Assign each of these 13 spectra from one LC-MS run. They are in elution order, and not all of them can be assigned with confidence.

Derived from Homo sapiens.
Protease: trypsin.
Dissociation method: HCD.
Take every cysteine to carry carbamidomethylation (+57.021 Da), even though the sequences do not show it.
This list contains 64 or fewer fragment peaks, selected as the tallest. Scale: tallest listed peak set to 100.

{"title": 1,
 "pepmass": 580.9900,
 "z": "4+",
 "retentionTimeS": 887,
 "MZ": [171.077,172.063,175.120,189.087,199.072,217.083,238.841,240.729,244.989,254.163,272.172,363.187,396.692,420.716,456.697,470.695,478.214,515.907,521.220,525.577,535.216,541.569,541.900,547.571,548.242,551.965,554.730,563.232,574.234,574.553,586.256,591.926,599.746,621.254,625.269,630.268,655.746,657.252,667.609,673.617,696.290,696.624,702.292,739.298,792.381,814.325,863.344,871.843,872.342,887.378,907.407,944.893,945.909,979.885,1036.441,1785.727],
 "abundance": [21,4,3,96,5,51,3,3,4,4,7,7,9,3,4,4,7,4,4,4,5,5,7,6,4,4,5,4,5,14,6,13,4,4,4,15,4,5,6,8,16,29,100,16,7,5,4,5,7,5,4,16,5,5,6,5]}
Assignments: 363.187 (y3); 478.214 (y4); 792.381 (y7); 396.692 (y7++); 907.407 (y8); 1036.441 (y9); 887.378 (y15++); 591.926 (y15+++); 944.893 (y16++); 630.268 (y16+++); 702.292 (y18+++); 217.083 (b2); 979.885 (b17++); 574.234 (y10-H2O++); 199.072 (b2-H2O); 872.342 (b8-H2O); 189.087 (a2)
Rank 1: SESEDGEREHEEDGEKDSEK
Reliability: 0.90
Alternative assignments: -
Modified residues: none
Backbone bonds with an ion: 8 of 19

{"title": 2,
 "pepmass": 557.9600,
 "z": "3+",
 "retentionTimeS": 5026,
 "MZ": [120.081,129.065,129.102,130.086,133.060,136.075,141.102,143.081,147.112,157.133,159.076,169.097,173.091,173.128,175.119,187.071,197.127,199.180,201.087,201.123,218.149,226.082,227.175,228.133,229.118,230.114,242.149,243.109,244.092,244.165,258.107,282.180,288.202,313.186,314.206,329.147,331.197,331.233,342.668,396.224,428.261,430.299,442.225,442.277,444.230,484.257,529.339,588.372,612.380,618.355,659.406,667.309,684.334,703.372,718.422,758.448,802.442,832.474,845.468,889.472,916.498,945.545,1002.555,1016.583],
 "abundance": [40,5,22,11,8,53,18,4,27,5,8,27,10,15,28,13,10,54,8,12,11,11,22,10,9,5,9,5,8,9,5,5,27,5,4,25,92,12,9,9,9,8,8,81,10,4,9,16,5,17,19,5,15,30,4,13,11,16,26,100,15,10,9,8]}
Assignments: 147.112 (y1); 218.149 (y2); 331.233 (y3); 430.299 (y4); 588.372 (y6); 659.406 (y7); 845.468 (y9); 916.498 (y10); 201.087 (b2); 329.147 (b3); 442.225 (b4); 684.334 (b6); 129.102 (y1-H2O); 130.086 (y1-NH3); 201.123 (y2-NH3); 314.206 (y3-NH3); 667.309 (b6-NH3); 173.091 (a2); 230.114 (internal-ASA); 258.107 (internal-AGE)
Rank 1: AEQINQAAGEASAVLAK with an M+1 precursor
Reliability: 0.90
Alternative assignments: -
Modified residues: none
Backbone bonds with an ion: 12 of 16

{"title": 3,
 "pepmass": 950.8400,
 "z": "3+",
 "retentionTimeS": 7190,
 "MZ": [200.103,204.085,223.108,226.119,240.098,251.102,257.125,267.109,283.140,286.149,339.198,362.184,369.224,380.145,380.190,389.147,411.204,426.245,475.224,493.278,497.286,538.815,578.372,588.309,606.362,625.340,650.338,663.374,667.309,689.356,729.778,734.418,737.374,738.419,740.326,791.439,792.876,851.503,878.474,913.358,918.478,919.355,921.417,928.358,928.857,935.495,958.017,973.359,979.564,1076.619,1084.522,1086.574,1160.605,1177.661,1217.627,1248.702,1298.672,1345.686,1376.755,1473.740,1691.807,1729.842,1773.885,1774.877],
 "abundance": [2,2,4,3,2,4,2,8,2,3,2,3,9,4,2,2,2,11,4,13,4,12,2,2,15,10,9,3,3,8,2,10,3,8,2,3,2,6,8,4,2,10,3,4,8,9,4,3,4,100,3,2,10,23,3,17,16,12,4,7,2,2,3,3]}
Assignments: 369.224 (y3); 426.245 (y4); 497.286 (y5); 625.340 (y6); 738.419 (y7); 851.503 (y8); 979.564 (y10); 1076.619 (y11); 538.815 (y11++); 1177.661 (y12); 1248.702 (y13); 1376.755 (y14); 958.017 (y20++); 267.109 (b2); 380.190 (b3); 493.278 (b4); 606.362 (b5); 663.374 (b6); 734.418 (b7); 791.439 (b8); 878.474 (b9); 935.495 (b10); 1160.605 (b13); 1217.627 (b14); 1345.686 (b15); 1473.740 (b16); 737.374 (b16++); 1773.885 (b19); 362.184 (b3-H2O); 200.103 (internal-QA); 226.119 (internal-PGA); 257.125 (internal-QQ); 283.140 (internal-GPGA); 1774.877 (b19 iso1)
Rank 1: HELLLGAGSGPGAGQQQATPGALLQAGPPR with an M+1 precursor
Reliability: 0.90
Alternative assignments: -
Modified residues: none
Backbone bonds with an ion: 23 of 29

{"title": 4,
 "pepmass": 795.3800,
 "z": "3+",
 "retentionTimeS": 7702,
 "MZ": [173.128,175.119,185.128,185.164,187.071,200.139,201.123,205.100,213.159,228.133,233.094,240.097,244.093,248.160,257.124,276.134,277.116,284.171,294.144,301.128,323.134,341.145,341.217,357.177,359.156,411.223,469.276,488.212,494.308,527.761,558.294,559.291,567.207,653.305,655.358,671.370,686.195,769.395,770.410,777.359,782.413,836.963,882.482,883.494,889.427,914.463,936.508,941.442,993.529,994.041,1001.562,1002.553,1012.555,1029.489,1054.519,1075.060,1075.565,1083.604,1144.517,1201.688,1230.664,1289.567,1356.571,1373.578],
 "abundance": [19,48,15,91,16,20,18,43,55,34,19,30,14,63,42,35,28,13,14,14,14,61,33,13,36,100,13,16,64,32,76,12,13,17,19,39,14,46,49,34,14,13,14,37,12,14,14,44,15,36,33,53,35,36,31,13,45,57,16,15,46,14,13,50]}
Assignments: 248.160 (y2); 411.223 (y3); 558.294 (y4); 671.370 (y5); 914.463 (y7); 1029.489 (y8); 1144.517 (y9); 1373.578 (y11); 213.159 (b2); 341.217 (b3); 469.276 (b4); 655.358 (b5); 769.395 (b6); 882.482 (b7); 782.413 (y6-NH3); 1356.571 (y11-NH3); 185.164 (a2); 357.177 (internal-LQD)
Rank 1: IVQQWNLQDNDDDQLFYTK with an M+1 precursor
Reliability: 0.90
Alternative assignments: -
Modified residues: none
Backbone bonds with an ion: 14 of 18

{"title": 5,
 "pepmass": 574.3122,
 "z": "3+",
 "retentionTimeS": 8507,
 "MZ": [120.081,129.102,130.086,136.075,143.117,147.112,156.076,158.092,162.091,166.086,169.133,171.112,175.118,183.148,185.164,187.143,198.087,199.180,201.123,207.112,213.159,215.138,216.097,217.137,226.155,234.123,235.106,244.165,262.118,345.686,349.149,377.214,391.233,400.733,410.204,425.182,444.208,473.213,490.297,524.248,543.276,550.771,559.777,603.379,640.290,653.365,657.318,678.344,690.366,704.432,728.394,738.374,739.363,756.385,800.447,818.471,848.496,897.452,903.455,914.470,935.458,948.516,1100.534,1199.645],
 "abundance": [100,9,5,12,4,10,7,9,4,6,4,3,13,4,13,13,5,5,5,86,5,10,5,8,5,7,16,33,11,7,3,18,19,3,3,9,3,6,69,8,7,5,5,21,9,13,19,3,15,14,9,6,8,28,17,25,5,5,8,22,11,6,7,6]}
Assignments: 175.118 (y1); 377.214 (y3); 490.297 (y4); 603.379 (y5); 704.432 (y6); 818.471 (y7); 171.112 (b1); 444.208 (b4); 543.276 (b5); 657.318 (b6); 756.385 (b7); 903.455 (b8); 559.777 (b10++); 158.092 (y1-NH3); 400.733 (y7-H2O++); 948.516 (y8-NH3); 640.290 (b6-NH3); 738.374 (b7-H2O); 739.363 (b7-NH3); 1100.534 (b10-H2O); 550.771 (b10-H2O++); 143.117 (a1); 728.394 (a7); 187.143 (internal-TI-CO); 198.087 (internal-NT-H2O); 215.138 (internal-TI); 216.097 (internal-NT); 234.123 (internal-FN-CO); 262.118 (internal-FN); 120.081 (imm. F)
Rank 1: (+42.01)-KGTDVNVFNTILTTR
Reliability: 0.99
Alternative assignments: -
Modified residues: acetylation on the N-terminus
Backbone bonds with an ion: 11 of 14

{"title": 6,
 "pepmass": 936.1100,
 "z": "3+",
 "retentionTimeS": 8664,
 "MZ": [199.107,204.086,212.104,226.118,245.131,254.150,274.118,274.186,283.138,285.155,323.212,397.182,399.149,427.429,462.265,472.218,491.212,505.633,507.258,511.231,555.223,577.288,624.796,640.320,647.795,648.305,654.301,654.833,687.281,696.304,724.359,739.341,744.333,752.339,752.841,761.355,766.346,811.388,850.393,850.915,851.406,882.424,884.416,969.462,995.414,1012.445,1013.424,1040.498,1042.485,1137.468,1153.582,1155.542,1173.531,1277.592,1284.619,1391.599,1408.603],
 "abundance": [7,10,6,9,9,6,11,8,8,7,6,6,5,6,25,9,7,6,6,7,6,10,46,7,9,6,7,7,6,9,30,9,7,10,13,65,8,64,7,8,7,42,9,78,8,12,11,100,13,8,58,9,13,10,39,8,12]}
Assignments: 274.186 (y2); 462.265 (y4); 577.288 (y5); 724.359 (y6); 811.388 (y7); 882.424 (y8); 969.462 (y9); 1040.498 (y10); 1153.582 (y11); 1284.619 (y12); 274.118 (b2); 472.218 (b4); 1012.445 (b10); 1408.603 (b14); 511.231 (b5-H2O); 766.346 (b8-H2O); 995.414 (b10-NH3); 1391.599 (b14-NH3); 199.107 (internal-PT); 212.104 (internal-NP); 245.131 (internal-LM); 283.138 (internal-PNA); 397.182 (internal-NPNA)
Rank 1: WSPTGPGTNNPNANLMLASASFDSTVR with an M+1 precursor
Reliability: 0.80
Alternative assignments: WSPTGPGTNNPNAN(+0.98)LMLASASFDSTVR, 0.05; none of these, 0.15

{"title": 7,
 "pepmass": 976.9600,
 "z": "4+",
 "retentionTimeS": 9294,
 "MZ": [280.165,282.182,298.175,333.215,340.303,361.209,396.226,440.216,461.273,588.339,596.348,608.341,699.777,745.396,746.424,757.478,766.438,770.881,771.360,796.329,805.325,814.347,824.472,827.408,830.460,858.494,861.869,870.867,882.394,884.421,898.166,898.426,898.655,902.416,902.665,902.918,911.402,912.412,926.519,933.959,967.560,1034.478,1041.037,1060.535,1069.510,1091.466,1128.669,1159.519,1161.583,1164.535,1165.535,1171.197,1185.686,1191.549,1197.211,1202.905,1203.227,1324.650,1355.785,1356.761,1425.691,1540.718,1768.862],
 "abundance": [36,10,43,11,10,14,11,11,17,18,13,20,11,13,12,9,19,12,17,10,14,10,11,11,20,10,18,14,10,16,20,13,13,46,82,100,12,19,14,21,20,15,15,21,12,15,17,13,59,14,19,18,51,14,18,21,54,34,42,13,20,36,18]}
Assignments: 333.215 (y3); 461.273 (y4); 608.341 (y5); 745.396 (y6); 858.494 (y7); 1060.535 (y9); 1161.583 (y10); 1324.650 (y11); 1425.691 (y12); 1540.718 (y13); 770.881 (y13++); 827.408 (y14++); 884.421 (y15++); 933.959 (y16++); 1041.037 (y18++); 1202.905 (y31+++); 902.416 (y31++++); 298.175 (b3); 912.412 (b16++); 280.165 (b3-H2O); 902.665 (y31++++ iso1); 902.918 (y31++++ iso2)
Rank 1: SPLPPEEEAKDEEEDQTLVNLDTYTSDLHFQVSK with an M+1 precursor
Reliability: 0.65
Alternative assignments: SPLPPEEEAKDEEEDQ(+0.98)TLVNLDTYTSDLHFQVSK, 0.25

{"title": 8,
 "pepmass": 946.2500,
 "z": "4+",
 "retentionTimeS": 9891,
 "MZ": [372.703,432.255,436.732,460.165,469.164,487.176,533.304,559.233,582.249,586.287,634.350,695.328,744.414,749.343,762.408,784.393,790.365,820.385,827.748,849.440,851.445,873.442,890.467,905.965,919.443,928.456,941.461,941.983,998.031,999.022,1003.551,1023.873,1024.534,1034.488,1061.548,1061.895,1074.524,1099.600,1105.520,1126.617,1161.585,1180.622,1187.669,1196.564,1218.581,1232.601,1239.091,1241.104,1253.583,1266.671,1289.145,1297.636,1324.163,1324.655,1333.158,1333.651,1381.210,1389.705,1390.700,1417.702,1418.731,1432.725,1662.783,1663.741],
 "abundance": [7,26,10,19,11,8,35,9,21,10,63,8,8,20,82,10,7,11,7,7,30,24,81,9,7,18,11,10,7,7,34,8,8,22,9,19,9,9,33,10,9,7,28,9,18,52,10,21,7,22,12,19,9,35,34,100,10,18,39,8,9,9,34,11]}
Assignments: 432.255 (y4); 533.304 (y5); 634.350 (y6); 762.408 (y7); 890.467 (y8); 1003.551 (y9); 1187.669 (y11); 1266.671 (y23++); 487.176 (b4); 1241.104 (b22++); 827.748 (b22+++); 1297.636 (b23++); 1333.158 (b24++); 1389.705 (b25++); 372.703 (y7-H2O++); 873.442 (y8-NH3); 436.732 (y8-H2O++); 1099.600 (y10-NH3); 469.164 (b4-H2O); 582.249 (b5-H2O); 695.328 (b6-H2O); 1232.601 (b11-NH3); 1289.145 (b23-NH3++); 1324.163 (b24-H2O++); 1324.655 (b24-NH3++); 1381.210 (b25-NH3++); 1333.651 (b24++ iso1)
Rank 1: ENDQILAINHTPLDQNISHQQAIALLQQTTGSLR with an M+1 precursor
Reliability: 0.90
Alternative assignments: -
Modified residues: none
Backbone bonds with an ion: 11 of 33

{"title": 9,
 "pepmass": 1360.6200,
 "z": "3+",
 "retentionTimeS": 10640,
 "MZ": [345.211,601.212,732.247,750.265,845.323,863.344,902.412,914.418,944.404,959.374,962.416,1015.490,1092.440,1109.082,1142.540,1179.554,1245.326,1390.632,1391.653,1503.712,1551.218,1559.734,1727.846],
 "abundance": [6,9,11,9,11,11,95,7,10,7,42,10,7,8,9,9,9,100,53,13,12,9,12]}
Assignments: 345.211 (y3); 902.412 (y8); 1015.490 (y9); 1390.632 (y12); 1503.712 (y13); 750.265 (b7); 863.344 (b8); 962.416 (b9); 601.212 (b6-H2O); 732.247 (b7-H2O); 845.323 (b8-H2O); 944.404 (b9-H2O)
Rank 1: SESGEEMLVPFQDTPVEVEQNTELPDYLPEDESPTK with an M+1 precursor
Reliability: 0.50
Alternative assignments: none of these, 0.50

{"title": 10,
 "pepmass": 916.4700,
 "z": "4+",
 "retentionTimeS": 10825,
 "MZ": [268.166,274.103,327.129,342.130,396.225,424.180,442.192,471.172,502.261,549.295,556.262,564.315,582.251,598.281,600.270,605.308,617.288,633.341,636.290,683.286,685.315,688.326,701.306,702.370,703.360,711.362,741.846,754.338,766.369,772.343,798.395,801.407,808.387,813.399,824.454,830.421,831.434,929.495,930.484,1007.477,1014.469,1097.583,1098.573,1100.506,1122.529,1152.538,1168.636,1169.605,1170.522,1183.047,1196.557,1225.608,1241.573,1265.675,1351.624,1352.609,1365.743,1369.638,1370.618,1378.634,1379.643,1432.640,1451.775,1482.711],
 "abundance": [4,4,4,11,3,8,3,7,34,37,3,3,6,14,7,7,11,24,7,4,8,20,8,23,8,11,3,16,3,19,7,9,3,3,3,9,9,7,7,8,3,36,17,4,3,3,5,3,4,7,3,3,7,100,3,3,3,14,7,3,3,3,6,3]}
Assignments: 605.308 (y5); 702.370 (y6); 830.421 (y7); 929.495 (y8); 1097.583 (y10); 549.295 (y10++); 1168.636 (y11); 1265.675 (y12); 633.341 (y12++); 1451.775 (y14); 274.103 (b3); 442.192 (b5); 600.270 (b7); 701.306 (b8); 772.343 (b9); 1170.522 (b13); 1241.573 (b14); 1369.638 (b15); 1482.711 (b16); 813.399 (y7-NH3); 824.454 (y16-H2O++); 424.180 (b5-H2O); 582.251 (b7-H2O); 754.338 (b9-H2O); 1152.538 (b13-H2O); 1351.624 (b15-H2O); 1352.609 (b15-NH3); 268.166 (internal-VPA); 396.225 (internal-PAVQ); 556.262 (internal-PEESL); 564.315 (internal-PAPAVQ); 598.281 (internal-PTEAAQ)
Rank 1: GDTPASATAPTEAAQIISAAGDTLSVPAPAVQPEESLK with an M+1 precursor
Reliability: 0.90
Alternative assignments: -
Modified residues: none
Backbone bonds with an ion: 17 of 37

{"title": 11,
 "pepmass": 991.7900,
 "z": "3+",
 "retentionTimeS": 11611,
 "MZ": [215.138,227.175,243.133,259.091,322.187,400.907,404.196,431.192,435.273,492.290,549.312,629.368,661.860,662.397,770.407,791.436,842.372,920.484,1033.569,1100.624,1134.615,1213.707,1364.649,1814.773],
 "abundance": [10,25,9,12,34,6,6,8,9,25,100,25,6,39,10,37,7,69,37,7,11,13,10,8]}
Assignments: 322.187 (y2); 435.273 (y3); 492.290 (y4); 549.312 (y5); 662.397 (y6); 791.436 (y7); 920.484 (y8); 1033.569 (y9); 1134.615 (y10); 227.175 (b2); 629.368 (b6-H2O); 215.138 (internal-TL); 243.133 (internal-LE); 259.091 (internal-EE)
Rank 1: LIYGTVTEDNEEEDDDTLEELGGLFR with an M+1 precursor
Reliability: 0.85
Alternative assignments: none of these, 0.15
Modified residues: none
Backbone bonds with an ion: 10 of 25

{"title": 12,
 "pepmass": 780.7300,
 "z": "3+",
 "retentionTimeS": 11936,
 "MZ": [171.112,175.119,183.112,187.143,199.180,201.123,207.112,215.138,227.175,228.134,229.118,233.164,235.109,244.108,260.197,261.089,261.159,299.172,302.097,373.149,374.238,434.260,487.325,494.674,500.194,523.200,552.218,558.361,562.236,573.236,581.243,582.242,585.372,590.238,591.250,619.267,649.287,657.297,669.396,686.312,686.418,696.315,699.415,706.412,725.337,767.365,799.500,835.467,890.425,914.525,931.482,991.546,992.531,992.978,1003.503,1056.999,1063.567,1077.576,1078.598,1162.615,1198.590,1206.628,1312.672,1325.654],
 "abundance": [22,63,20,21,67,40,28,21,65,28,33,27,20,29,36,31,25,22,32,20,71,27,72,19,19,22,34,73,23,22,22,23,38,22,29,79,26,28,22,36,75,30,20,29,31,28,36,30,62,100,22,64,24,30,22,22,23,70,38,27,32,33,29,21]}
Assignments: 260.197 (y2); 374.238 (y3); 487.325 (y4); 558.361 (y5); 686.418 (y6); 799.500 (y7); 914.525 (y8); 1077.576 (y9); 1206.628 (y10); 261.159 (b2); 890.425 (b9); 1003.503 (b10); 669.396 (y6-NH3); 233.164 (a2); 299.172 (internal-ALN); 302.097 (internal-N(+0.98)GE)
Rank 1: LFSAGLN(+0.98)GEIMEYDLQALNIK
Reliability: 0.99
Alternative assignments: -
Modified residues: deamidation on N7
Backbone bonds with an ion: 12 of 20

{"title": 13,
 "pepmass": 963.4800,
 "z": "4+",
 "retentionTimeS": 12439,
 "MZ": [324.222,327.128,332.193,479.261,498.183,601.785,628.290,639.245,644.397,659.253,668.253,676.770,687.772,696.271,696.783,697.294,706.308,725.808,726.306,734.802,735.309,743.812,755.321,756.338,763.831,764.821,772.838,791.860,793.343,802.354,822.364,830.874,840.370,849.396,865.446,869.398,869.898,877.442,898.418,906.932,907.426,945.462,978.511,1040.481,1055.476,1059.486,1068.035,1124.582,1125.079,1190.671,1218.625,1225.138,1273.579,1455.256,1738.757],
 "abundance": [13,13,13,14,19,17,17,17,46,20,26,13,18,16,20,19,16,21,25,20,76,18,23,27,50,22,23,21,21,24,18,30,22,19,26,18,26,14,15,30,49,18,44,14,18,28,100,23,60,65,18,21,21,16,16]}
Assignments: 332.193 (y3); 1218.625 (y10); 906.932 (y16++); 1125.079 (y20++); 1225.138 (y22++); 628.290 (b6); 756.338 (b7); 1055.476 (b10); 898.418 (y16-NH3++); 498.183 (b5-NH3); 907.426 (y16++ iso1)
Rank 1: QAEDAIQNANFSLSILPILYEAGSSPSHHWQ(+0.98)LGQK
Reliability: 0.35
Alternative assignments: QAEDAIQNANFSLSILPILYEAGSSPSHHWQLGQK with an M+1 precursor, 0.10; none of these, 0.55